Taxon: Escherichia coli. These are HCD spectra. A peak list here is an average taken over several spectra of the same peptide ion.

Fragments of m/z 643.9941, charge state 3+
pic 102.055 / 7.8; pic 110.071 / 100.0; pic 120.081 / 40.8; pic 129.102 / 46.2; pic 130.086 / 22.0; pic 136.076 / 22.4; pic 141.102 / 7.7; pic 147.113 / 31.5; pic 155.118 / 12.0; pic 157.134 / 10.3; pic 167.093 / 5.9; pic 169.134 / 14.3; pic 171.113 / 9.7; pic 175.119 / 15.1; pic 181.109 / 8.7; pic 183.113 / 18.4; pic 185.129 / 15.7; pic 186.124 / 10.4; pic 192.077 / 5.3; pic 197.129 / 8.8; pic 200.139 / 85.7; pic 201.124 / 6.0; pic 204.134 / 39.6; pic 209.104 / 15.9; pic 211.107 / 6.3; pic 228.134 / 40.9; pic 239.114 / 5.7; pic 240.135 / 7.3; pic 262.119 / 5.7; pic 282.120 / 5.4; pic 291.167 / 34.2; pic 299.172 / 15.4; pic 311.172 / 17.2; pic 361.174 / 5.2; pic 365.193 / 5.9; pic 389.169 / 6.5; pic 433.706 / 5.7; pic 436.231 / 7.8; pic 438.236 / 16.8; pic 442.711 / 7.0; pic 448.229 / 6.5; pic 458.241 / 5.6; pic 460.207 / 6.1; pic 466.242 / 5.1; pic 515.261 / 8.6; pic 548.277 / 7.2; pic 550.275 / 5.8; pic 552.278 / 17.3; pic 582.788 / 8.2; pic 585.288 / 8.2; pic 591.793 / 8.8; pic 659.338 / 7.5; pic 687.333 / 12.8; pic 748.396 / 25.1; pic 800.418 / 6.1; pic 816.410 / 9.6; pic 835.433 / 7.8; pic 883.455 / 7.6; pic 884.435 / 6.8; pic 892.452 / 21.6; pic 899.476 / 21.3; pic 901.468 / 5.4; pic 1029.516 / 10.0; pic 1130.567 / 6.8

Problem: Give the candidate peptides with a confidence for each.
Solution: NLAHGGHLTHGSPVNFSGK
Assignment confidence: 0.99

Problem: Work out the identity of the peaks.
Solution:
y_1: 147.113
y_2: 204.134
y_3: 291.167
y_4: 438.236
y_5: 552.278
y_7: 748.396
y_8: 835.433
y_9: 892.452
y_10: 1029.516
y_10++: 515.261
y_11: 1130.567
y_16++: 816.410
b_2: 228.134
b_3: 299.172
b_4: 436.231
b_6: 550.275
b_7: 687.333
b_8: 800.418
b_9: 901.468
b_11++: 548.277
b_12++: 591.793
y_1-H2O: 129.102
y_1-NH3: 130.086
y_2-H2O: 186.124
b_2-NH3: 211.107
b_9-H2O: 883.455
b_9-NH3: 884.435
b_12-H2O++: 582.788
a_2: 200.139
a_7: 659.338
internal LA-CO: 157.134
internal PV-CO: 169.134
internal AH-CO: 181.109
internal LA: 185.129
internal PV: 197.129
internal AH: 209.104
internal TH: 239.114
internal NF: 262.119
internal HGS: 282.120
internal PVN: 311.172
internal GGHL: 365.193
internal HGGH: 389.169
internal PVNF: 458.241
immonium H: 110.071
immonium F: 120.081

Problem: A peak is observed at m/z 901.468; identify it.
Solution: m/z: 901.468 | Ion: b_9 | Description: the first 9 residues (NLAHGGHLT), charge 1+